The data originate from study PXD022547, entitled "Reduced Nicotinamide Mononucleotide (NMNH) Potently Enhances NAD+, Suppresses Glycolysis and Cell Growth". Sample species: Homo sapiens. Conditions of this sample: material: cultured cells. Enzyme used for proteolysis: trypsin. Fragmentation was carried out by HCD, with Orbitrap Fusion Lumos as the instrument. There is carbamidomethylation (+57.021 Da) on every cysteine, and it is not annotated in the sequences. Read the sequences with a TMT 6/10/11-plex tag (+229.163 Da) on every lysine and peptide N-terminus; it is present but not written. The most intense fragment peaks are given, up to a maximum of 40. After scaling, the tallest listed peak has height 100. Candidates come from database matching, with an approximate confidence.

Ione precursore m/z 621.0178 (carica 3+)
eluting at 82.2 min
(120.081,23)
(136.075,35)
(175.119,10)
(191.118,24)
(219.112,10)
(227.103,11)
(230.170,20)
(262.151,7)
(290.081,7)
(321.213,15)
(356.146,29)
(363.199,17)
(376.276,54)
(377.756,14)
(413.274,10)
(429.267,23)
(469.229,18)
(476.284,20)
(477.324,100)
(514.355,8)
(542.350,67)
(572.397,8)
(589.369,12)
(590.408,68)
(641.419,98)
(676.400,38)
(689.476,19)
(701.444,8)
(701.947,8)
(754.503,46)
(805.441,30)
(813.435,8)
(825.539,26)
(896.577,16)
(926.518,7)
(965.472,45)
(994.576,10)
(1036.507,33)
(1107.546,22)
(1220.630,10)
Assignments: 175.119 y1 | 230.170 tag ion | 262.151 y2 | 290.081 internal CE | 363.199 y3 | 429.267 b2 | 476.284 y4 | 514.355 a3 | 542.350 b3 | 589.369 y5 | 641.419 b4 | 676.400 y6 | 754.503 b5 | 805.441 y7 | 825.539 b6 | 896.577 b7 | 965.472 y8 | 1036.507 y9 | 1107.546 y10 | 1220.630 y11
Suggested sequence: AQLVLAACESLLTSR, probability 0.99
Mods: only the fixed ones; Calculated monoisotopic mass: 1860.0342 Da; Error: -1.4 ppm; Explained intensity: 54%; From protein: Inverted formin-2 (INF2, Q27J81); Protein positions: 738-752; Species: Homo sapiens; Neutral mass: 1860.032 Da